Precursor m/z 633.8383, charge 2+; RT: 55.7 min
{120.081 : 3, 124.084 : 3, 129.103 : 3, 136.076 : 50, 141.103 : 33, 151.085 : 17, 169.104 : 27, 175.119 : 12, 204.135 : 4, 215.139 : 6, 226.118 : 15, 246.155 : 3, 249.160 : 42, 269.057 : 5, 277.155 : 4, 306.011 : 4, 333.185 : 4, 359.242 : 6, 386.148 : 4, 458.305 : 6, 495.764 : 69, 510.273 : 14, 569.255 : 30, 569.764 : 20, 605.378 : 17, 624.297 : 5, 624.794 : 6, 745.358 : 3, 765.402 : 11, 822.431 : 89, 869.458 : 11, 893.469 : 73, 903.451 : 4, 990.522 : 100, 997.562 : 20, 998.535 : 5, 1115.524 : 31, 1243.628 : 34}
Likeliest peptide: LYPAGC[Carbamidomethyl]FVLAR [99%]
Modified residues: carbamidomethylation on C6; Formula: C59H91N15O14S; Mass error: +2.4 ppm; Intensity explained: 62%; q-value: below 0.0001; Protein: Acetyltransferase, GNAT family (BruAb1_1669, Q57BJ6)
Interpreted peaks:
- 120.081: immonium F
- 136.076: immonium Y
- 175.119: y1+
- 226.118: int(PAG)
- 246.155: y2+
- 249.160: a2+
- 277.155: b2+
- 359.242: y3+
- 386.148: int(PAGC[Carbamidomethyl])
- 458.305: y4+
- 495.764: y9++
- 605.378: y5+
- 822.431: y7+
- 893.469: y8+
- 990.522: y9+

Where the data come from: The origin of the sample is Brucella abortus. Proteolysis: trypsin. Note that the instrument was Q Exactive.